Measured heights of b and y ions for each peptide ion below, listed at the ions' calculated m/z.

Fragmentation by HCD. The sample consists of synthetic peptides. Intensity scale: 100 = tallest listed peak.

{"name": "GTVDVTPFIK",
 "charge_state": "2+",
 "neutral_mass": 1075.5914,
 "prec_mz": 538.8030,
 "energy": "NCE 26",
 "peaks": [[147.113, 6, "y1+"], [159.076, 17, "b2+"], [258.145, 3, "b3+"], [260.197, 3, "y2+"], [352.721, 1, "y6++"], [373.172, 13, "b4+"], [407.265, 2, "y3+"], [459.768, 18, "y8++"], [472.240, 6, "b5+"], [504.318, 29, "y4+"], [510.292, 3, "y9++"], [573.288, 3, "b6+"], [605.366, 45, "y5+"], [670.341, 1, "b7+"], [704.434, 38, "y6+"], [817.409, 1, "b8+"], [819.461, 100, "y7+"], [918.529, 29, "y8+"], [930.493, 1, "b9+"]]}

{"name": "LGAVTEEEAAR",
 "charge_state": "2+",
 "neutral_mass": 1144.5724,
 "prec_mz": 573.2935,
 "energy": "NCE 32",
 "peaks": [[171.113, 34, "b2+"], [175.119, 13, "y1+"], [242.150, 54, "b3+"], [246.156, 4, "y2+"], [317.193, 5, "y3+"], [341.218, 6, "b4+"], [403.188, 4, "y7++"], [446.236, 9, "y4+"], [452.722, 2, "y8++"], [488.241, 5, "y9++"], [575.278, 20, "y5+"], [704.321, 27, "y6+"], [805.369, 100, "y7+"], [904.437, 21, "y8+"], [975.474, 9, "y9+"], [1032.496, 22, "y10+"]]}

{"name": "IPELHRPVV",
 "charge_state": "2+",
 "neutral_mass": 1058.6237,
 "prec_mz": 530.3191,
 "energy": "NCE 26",
 "peaks": [[118.086, 1, "y1+"], [211.144, 4, "b2+"], [304.187, 1, "y5++"], [314.207, 3, "y3+"], [340.187, 6, "b3+"], [360.729, 1, "y6++"], [373.719, 1, "b6++"], [422.245, 1, "b7++"], [425.251, 3, "y7++"], [453.271, 2, "b4+"], [470.309, 4, "y4+"], [471.780, 3, "b8++"], [473.777, 100, "y8++"], [590.330, 2, "b5+"], [607.367, 10, "y5+"], [720.452, 7, "y6+"], [746.431, 2, "b6+"], [849.494, 11, "y7+"], [946.547, 7, "y8+"]]}

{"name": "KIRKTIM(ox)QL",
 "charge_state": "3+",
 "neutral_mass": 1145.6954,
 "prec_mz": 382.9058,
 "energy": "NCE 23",
 "peaks": [[132.102, 19, "y1+"], [260.160, 1, "y2+"], [370.761, 5, "b6++"], [398.287, 2, "b3+"], [407.196, 1, "y3+"], [444.278, 30, "b7++"], [508.308, 100, "b8++"], [509.808, 5, "y8++"], [627.430, 1, "b5+"], [740.514, 1, "b6+"]]}

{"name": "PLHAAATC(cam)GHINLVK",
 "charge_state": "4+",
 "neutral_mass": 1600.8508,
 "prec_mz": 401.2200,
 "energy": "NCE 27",
 "peaks": [[147.113, 83, "y1+"], [174.605, 13, "b3++"], [210.124, 37, "b4++"], [211.144, 8, "b2+"], [245.642, 58, "b5++"], [246.181, 26, "y2+"], [281.161, 13, "b6++"], [339.496, 12, "b10+++"], [347.855, 8, "y9+++"], [348.203, 88, "b3+"], [359.265, 9, "y3+"], [362.229, 9, "y6++"], [390.740, 11, "y7++"], [415.205, 19, "b12+++"], [419.240, 52, "b4+"], [464.579, 18, "y13+++"], [470.755, 64, "y8++"], [473.308, 23, "y4+"], [490.277, 33, "b5+"], [502.273, 21, "y14+++"], [508.740, 30, "b10++"], [521.279, 80, "y9++"], [556.798, 56, "y10++"], [561.314, 15, "b6+"], [565.282, 17, "b11++"], [586.392, 36, "y5+"], [592.316, 45, "y11++"], [622.304, 100, "b12++"], [627.835, 13, "y12++"], [678.846, 32, "b13++"], [780.473, 28, "y7+"], [940.503, 14, "y8+"]]}

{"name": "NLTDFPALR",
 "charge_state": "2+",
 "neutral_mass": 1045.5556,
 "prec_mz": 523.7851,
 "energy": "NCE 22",
 "peaks": [[175.119, 2, "y1+"], [228.134, 64, "b2+"], [228.650, 1, "y4++"], [288.203, 1, "y2+"], [302.184, 1, "y5++"], [329.182, 9, "b3+"], [359.240, 1, "y3+"], [359.698, 1, "y6++"], [410.222, 3, "y7++"], [444.209, 5, "b4+"], [456.293, 21, "y4+"], [466.764, 6, "y8++"], [591.277, 4, "b5+"], [603.361, 17, "y5+"], [688.330, 1, "b6+"], [718.388, 29, "y6+"], [819.436, 100, "y7+"], [872.451, 1, "b8+"], [932.520, 1, "y8+"]]}